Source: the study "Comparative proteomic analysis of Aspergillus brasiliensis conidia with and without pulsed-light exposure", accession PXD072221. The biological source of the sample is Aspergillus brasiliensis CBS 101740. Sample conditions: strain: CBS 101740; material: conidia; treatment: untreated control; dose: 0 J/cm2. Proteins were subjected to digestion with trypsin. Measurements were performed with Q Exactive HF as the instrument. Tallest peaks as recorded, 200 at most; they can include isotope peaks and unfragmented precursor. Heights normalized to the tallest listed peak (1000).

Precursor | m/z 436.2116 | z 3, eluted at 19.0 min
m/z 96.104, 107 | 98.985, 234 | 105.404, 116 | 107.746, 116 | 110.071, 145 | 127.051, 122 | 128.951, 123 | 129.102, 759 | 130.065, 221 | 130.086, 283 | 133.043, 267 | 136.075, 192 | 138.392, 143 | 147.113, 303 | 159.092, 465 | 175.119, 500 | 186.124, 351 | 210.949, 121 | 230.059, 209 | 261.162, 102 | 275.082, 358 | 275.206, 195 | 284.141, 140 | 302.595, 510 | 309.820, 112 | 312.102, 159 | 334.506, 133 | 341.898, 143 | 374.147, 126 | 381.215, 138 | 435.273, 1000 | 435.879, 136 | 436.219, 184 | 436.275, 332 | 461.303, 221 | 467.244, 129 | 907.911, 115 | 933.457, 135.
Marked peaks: y1 +K (147.11) | y2 +K (275.21) | y4 +SV (461.30) | y6 2+ +WN (381.22) | y8 +GD (933.46) | y8 2+ (467.24) | b2 +C(+57.02)N (275.08) | b3 +V (374.15) | y1-H2O (129.10) | y1-NH3 (130.09) | a1 (133.04) | imm(W) (159.09)
Hits:
  C(+57.02)NVGDWNSVKK (0.99)
Mods: carbamidomethylation on C1
Monoisotopic mass: 1305.6136 Da
Mass error: -0.5 ppm
Share of listed intensity explained: 37%
Backbone bonds with an ion: 6 of 10
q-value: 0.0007
Protein match: L-xylulose reductase (ASPBRDRAFT_46084, A0A1L9UB81)
Position in protein: 118-128
Order not fixed by the main ion series: C1-N2, G4-D5, W6-N7, S8-V9